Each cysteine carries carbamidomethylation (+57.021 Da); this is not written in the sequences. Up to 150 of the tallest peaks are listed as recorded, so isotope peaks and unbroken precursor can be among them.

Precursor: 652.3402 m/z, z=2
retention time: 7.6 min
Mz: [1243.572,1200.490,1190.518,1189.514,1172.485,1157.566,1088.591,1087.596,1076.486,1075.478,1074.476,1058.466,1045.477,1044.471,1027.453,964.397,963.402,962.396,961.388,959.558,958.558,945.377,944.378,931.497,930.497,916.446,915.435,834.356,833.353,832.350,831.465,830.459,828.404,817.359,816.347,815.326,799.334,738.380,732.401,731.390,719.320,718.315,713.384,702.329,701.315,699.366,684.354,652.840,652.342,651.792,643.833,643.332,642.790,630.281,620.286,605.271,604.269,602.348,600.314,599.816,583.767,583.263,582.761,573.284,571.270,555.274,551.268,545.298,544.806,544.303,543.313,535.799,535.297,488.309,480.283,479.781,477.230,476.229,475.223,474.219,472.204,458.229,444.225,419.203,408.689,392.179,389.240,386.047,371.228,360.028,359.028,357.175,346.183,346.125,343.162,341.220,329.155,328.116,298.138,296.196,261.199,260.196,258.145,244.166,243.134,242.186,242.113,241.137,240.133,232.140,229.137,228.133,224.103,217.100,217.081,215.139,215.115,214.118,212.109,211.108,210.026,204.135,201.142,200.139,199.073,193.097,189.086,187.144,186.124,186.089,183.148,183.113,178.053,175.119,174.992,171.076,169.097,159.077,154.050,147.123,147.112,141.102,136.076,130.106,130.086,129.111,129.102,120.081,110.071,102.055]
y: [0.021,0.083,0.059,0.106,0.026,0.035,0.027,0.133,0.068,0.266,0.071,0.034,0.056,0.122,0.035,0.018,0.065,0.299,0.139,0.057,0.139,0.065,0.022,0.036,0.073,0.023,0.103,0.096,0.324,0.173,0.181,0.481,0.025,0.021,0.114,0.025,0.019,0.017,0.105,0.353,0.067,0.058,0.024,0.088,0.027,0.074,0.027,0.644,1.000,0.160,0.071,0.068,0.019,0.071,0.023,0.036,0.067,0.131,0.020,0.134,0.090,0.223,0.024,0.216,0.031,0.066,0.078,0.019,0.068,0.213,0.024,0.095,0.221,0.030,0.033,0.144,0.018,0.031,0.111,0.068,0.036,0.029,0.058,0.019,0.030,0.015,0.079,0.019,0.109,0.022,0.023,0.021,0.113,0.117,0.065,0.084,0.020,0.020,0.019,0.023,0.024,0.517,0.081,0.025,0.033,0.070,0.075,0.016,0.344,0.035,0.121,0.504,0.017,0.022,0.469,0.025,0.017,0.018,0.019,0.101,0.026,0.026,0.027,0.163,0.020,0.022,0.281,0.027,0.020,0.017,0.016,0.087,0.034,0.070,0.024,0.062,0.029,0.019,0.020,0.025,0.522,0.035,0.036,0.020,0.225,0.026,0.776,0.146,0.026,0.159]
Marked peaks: y1+ +K (147.112); y2+ +I (260.196); y3+ +E (389.240); y4+ +V (488.309); y5+ +N (602.348); y6+ +E (731.390); y7+ +V (830.459); y8+ +K (958.558); y8++ (479.781); y9+ +E (1087.596); y9++ (544.303); b2+ +SE (217.081); b3+ +E (346.125); b4+ +K (474.219); b5+ +V (573.284); b6+ +E (702.329); b7++ +N (408.689); b8+ +V (915.435); b10+ +EI (1157.566); y1-H2O+ (129.102); y1-NH3+ (130.086); y2-H2O+ (242.186); y3-H2O+ (371.228); y6-H2O+ (713.384); y9-H2O++ (535.297); y10-H2O++ (599.816); b2-H2O+ (199.073); b3-H2O+ (328.116); b5-H2O+ (555.274); b9-NH3+ (1027.453); a2+ (189.086); precursor-H2O++ (643.332); precursor++ (652.342); int NV-CO (186.124); int NV (214.118); int EI-CO (215.139); int EK-H2O (240.133); int EI (243.134); int EK (258.145); int VEN (343.162); int ENVE (472.204); immonium E (102.055); y1-H2O+ 13C (130.106); int EK-H2O 13C (241.137); y2+ 13C (261.199); y8++ 13C (480.283); y9-H2O++ 13C (535.799); y9++ 13C (544.806); y10-H2O++ 13C (600.314); precursor-H2O++ 13C (643.833); precursor++ 13C (652.840); y6+ 13C (732.401); y7+ 13C (831.465); y8+ 13C (959.558); y9+ 13C (1088.591)
Interpretation: SEEKVENVEIK
Est. probability: 0.99
Other contenders: none in contention
Modifications: none
Chemical formula: C55H94N14O22
Calculated monoisotopic mass: 1302.6667 Da
Intensity explained: 60%
Backbone bonds with an ion: 9 of 10
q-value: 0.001
Taxon: Dictyostelium discoideum
Order not fixed by the main ion series: S1-E2

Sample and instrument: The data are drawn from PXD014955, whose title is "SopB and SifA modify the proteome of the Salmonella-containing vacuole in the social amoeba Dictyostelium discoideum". The study's record names Dictyostelium discoideum and Salmonella enterica subsp. enterica serovar Typhimurium str. 14028S. Recorded for this sample: fraction: gel slice 6. Digestion enzyme: trypsin. The fragmentation method was HCD, and the measurements were made on Q Exactive.